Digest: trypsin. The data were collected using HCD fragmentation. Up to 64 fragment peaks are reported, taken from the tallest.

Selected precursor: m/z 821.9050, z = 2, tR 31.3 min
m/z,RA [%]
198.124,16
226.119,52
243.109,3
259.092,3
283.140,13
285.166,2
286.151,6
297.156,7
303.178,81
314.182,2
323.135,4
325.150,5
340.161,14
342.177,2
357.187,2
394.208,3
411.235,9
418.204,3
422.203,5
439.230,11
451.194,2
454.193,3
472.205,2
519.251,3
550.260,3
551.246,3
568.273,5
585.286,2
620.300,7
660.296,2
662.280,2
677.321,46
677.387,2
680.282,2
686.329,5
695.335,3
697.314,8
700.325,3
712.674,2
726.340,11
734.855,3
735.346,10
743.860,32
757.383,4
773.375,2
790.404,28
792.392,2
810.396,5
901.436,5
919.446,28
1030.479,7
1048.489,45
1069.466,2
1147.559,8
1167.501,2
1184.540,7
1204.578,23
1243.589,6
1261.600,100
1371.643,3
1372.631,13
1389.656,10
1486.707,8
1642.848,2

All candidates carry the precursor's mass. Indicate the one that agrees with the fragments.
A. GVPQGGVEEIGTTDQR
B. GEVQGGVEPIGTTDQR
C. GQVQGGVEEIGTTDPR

GVPQGGVEEIGTTDQR (A). Matched b and y fragment ions: 16 for A, 6 for B and 1 for C.

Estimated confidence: 99%
Assigned peaks: 303.178 = y2 | 418.204 = y3 | 519.251 = y4 | 620.300 = y5 | 677.321 = y6 | 790.404 = y7 | 919.446 = y8 | 1048.489 = y9 | 1147.559 = y10 | 1204.578 = y11 | 1261.600 = y12 | 1389.656 = y13 | 695.335 = y13++ | 1486.707 = y14 | 743.860 = y14++ | 439.230 = b5 | 285.166 = y2-H2O | 286.151 = y2-NH3 | 660.296 = y6-NH3 | 773.375 = y7-NH3 | 901.436 = y8-H2O | 1030.479 = y9-H2O | 1243.589 = y12-H2O | 1371.643 = y13-H2O | 1372.631 = y13-NH3 | 686.329 = y13-H2O++ | 734.855 = y14-H2O++ | 735.346 = y14-NH3++ | 422.203 = b5-NH3 | 411.235 = a5 | 198.124 = PQ-CO internal | 226.119 = PQ internal | 243.109 = QGG internal | 259.092 = EE internal | 283.140 = PQG internal | 340.161 = PQGG internal | 342.177 = QGGV internal | 568.273 = PQGGVE internal